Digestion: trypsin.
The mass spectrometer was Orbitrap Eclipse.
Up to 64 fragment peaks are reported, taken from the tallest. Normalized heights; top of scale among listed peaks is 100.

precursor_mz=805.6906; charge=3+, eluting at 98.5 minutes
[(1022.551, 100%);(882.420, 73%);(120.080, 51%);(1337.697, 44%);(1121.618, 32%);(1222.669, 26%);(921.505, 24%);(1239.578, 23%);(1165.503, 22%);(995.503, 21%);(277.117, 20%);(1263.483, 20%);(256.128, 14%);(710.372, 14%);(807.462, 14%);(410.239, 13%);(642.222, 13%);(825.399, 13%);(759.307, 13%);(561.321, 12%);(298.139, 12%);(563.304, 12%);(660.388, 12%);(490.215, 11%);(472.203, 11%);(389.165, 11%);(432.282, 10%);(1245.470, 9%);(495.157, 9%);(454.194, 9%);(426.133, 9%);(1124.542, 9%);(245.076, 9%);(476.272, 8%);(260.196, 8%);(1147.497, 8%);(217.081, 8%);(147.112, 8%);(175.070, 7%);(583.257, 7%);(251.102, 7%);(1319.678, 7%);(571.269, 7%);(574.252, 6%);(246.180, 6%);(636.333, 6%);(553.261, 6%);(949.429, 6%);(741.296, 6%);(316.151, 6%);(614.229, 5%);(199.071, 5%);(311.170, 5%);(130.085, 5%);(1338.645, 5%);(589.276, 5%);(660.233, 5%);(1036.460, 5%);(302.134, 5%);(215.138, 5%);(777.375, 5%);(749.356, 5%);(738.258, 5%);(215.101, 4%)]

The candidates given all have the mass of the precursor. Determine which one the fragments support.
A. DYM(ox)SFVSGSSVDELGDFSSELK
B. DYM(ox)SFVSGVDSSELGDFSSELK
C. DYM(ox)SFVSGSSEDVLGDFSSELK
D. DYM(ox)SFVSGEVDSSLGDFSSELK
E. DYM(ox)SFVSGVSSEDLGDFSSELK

DYM(ox)SFVSGSSVDELGDFSSELK, choice A.

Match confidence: almost certain, 99%
Peak identities: 120.080: immonium F, 130.085: y1-NH3, 147.112: y1, 251.102: a2, 260.196: y2, 302.134: internal SVD, 389.165: internal SSVD, 426.133: b3, 476.272: y4, 495.157: b4-H2O, 563.304: y5, 642.222: b5-H2O, 660.233: b5, 710.372: y6, 741.296: b6-H2O, 759.307: b6, 825.399: y7, 882.420: y8, 995.503: y9, 1124.542: y10, 1239.578: y11, 1338.645: y12